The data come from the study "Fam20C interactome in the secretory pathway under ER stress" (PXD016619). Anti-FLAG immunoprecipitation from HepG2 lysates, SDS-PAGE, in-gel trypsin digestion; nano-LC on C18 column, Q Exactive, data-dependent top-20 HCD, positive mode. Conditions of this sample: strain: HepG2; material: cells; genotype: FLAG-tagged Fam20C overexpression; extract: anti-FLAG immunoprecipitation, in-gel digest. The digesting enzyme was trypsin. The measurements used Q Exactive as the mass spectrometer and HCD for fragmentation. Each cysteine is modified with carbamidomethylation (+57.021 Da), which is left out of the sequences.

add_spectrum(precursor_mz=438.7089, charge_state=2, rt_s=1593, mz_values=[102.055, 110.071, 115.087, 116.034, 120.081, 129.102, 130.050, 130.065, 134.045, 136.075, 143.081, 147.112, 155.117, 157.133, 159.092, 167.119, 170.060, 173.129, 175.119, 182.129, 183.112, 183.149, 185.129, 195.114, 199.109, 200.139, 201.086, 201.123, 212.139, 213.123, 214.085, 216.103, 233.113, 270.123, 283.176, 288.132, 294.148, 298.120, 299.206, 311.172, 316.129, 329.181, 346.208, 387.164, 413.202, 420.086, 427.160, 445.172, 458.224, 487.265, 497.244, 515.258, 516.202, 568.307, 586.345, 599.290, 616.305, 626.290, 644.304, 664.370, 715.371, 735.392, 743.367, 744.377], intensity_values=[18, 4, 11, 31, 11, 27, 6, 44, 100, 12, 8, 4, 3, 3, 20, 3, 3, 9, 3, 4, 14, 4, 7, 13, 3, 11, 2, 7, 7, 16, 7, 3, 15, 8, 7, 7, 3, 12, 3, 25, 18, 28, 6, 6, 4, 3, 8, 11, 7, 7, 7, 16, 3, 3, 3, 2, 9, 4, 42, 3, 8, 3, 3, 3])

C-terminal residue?
Aspartate [D].

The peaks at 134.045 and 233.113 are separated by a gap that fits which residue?
Here the gap is 99.068, a match for valine (V) with its residue mass of 99.068.

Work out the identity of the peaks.
mz,ion
102.055,imm. E
116.034,y1-18
134.045,y1
159.092,imm. W
182.129,b2-18
183.112,b2-17
200.139,b2
201.086,internal-AE
233.113,y2
288.132,internal-EW-28
298.120,internal-EW-18
311.172,b3-18
316.129,internal-EW
329.181,b3
387.164,internal-AEW
427.160,internal-EWE-18
445.172,internal-EWE
487.265,a4
497.244,b4-18
515.258,b4
616.305,a5
626.290,b5-18
644.304,b5
715.371,a6
743.367,b6

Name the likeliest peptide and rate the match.
* KAEWEVD - 95%